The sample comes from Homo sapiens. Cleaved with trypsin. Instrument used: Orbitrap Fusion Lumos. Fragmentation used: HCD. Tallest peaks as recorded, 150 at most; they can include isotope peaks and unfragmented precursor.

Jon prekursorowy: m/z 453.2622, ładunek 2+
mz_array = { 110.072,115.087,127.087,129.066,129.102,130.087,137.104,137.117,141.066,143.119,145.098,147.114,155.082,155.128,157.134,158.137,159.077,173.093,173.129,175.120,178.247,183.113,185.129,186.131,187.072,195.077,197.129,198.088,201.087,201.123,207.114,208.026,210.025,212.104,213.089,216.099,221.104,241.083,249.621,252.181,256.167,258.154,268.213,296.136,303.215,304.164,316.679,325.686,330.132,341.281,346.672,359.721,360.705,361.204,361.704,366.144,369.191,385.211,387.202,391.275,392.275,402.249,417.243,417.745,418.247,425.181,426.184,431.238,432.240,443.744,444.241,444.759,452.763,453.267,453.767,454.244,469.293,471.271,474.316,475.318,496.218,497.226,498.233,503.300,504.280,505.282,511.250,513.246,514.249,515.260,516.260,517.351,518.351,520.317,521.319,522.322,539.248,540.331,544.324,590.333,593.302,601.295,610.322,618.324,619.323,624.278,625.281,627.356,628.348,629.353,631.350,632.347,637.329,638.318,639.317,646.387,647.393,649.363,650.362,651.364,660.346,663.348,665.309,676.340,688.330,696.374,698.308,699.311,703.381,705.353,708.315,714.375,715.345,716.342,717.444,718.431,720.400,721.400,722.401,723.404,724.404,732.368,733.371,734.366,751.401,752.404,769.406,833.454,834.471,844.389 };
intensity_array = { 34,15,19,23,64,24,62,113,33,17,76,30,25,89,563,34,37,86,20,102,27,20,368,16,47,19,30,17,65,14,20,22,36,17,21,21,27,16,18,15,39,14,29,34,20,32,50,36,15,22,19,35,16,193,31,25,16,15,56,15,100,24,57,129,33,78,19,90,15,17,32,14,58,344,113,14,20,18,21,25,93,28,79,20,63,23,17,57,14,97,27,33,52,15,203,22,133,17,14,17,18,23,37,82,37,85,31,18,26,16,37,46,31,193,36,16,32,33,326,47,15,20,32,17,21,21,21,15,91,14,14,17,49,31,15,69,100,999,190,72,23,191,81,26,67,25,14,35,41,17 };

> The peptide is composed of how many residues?
8 residues.

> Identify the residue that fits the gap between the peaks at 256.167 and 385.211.
A residue mass of 129.043, that of glutamate (E), matches the observed gap of 129.044.

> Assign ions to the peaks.
392.275 y3 +AK(+8.01)R(+10.01) | 521.319 y4 +E | 650.362 y5 +E | 325.686 y5++ | 417.745 y7++ +LA | 185.129 b2 +AL | 256.167 b3 +A | 385.211 b4 +E | 721.400 b7 +EAK(+8.01) | 361.204 b7++ | 632.347 y5-H2O | 316.679 y5-H2O++ | 157.134 a2 | 453.267 parent++ | 173.093 internal AE-CO | 201.087 internal AE | 330.132 internal AEE | 158.137 a2 iso1 | 186.131 b2 iso1 | 361.704 b7++ iso1 | 418.247 y7++ iso1 | 453.767 parent++ iso1 | 522.322 y4 iso1 | 651.364 y5 iso1 | 722.401 b7 iso1 | 723.404 b7 iso2 | 724.404 b7 iso3

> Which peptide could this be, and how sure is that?
ALAEEAK(+8.01)R(+10.01) (very high)

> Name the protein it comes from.
Plectin (PLEC, Q15149), residues 1945 to 1952.